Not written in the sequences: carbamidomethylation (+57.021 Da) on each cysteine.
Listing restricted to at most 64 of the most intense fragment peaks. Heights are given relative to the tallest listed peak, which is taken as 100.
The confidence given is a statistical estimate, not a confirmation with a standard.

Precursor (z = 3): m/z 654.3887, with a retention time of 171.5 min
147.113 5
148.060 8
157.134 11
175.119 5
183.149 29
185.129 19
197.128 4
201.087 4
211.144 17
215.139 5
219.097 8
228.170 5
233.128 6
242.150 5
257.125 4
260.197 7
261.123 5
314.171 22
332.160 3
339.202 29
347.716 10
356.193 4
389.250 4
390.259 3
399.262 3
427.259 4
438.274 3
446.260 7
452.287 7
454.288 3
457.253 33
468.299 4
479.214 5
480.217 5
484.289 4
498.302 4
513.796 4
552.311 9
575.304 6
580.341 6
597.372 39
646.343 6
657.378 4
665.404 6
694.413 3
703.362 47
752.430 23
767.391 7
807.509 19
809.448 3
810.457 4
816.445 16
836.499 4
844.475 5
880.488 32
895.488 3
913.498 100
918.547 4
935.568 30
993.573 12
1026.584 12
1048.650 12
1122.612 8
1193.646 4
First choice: no confident match
Observed mass: 1960.144 Da

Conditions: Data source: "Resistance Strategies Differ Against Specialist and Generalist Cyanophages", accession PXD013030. Sample conditions: organism: Synechococcus; treatment: cyanophage infection. Cleavage enzyme: trypsin. The peptide ions were fragmented by HCD; the mass spectrometer was Q Exactive.